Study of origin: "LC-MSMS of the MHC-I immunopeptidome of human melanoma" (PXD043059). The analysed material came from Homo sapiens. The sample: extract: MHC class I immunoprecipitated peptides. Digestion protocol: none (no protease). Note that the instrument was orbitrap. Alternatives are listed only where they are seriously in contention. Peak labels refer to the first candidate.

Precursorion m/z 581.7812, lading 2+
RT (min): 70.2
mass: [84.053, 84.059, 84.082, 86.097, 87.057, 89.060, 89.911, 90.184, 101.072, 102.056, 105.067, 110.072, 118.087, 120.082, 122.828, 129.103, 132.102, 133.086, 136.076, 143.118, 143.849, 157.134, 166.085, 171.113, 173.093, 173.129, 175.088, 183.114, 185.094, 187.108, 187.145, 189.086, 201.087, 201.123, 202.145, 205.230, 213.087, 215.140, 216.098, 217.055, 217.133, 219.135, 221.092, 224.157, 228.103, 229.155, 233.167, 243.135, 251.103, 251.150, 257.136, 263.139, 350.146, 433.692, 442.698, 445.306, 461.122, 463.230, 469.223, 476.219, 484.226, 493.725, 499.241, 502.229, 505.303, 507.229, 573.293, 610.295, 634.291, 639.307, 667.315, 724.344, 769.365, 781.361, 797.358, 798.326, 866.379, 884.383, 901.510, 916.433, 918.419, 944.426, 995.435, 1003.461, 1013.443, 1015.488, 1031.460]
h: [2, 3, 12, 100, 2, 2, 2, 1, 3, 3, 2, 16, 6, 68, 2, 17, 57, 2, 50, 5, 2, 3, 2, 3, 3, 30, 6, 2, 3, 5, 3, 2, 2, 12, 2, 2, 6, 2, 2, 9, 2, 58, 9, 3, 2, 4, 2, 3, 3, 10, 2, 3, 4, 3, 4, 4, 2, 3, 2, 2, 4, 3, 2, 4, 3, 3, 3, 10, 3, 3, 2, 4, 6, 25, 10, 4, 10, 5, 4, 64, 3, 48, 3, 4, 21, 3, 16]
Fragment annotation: y1 at 132.10, y2 at 219.14, y9 at 918.42, y10 at 1015.49, b5 at 610.30, b6 at 667.32, b7 at 724.34, b8 at 781.36, b9 at 944.43, b10 at 1031.46, y2-H2O at 201.12, y10-H2O 2+ at 499.24, b10-H2O at 1013.44, b10-H2O 2+ at 507.23, a2 at 217.13, a9 at 916.43, a10 at 1003.46, LG-CO internal at 143.12, LG internal at 171.11, PD-CO internal at 185.09, PD internal at 213.09, GY internal at 221.09, YS internal at 251.10, HL internal at 251.15, PDH internal at 350.15, PDHL internal at 463.23, Imm-L/I at 86.10, Imm-H at 110.07, Imm-F at 120.08, Imm-Y at 136.08
Peptide: FPDHLGGGYSI [very high]
Modified residues: none
Formula: C54H75N13O16
Calculated monoisotopic mass: 1161.5455 Da
Error: +2.0 ppm
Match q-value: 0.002
From protein: Kelch-like protein 21 (KLHL21, Q9UJP4)
Protein's organism: Homo sapiens
Residues whose order the peaks leave open: D3-L5